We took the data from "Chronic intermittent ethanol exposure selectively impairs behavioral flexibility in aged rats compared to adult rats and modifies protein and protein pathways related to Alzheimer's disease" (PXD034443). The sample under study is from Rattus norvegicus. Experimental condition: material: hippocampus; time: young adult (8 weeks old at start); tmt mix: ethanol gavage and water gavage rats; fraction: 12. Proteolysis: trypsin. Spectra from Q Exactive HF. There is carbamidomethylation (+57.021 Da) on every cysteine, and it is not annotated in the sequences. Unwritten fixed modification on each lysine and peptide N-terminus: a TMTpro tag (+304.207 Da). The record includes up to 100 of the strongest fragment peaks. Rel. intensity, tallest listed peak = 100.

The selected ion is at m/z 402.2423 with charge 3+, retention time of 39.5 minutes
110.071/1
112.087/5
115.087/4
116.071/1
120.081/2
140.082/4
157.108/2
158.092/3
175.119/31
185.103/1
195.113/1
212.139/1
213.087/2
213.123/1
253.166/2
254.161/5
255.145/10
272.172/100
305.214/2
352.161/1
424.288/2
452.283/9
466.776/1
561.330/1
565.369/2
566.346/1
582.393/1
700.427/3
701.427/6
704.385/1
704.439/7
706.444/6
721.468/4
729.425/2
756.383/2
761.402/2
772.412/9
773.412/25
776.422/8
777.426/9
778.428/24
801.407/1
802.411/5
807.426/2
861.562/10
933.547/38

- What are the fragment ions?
  y1+ +R	175.12
y2+ +P	272.17
b1+ +F	452.28
b2+ +I	565.37
b3+ +R	721.47
b5+ +PD	933.55
y1-H2O+	157.11
y1-NH3+	158.09
y2-H2O+	254.16
y2-NH3+	255.15
b3-NH3+	704.44
a1+	424.29
int. PD	213.09
imm(R-NH3)	112.09
imm(F)	120.08
intact tag	305.21

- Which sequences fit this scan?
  {"FIRPDPR": 0.99}

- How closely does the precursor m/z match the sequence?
  Error in ppm: +0.2 (calculated m/z 402.2422).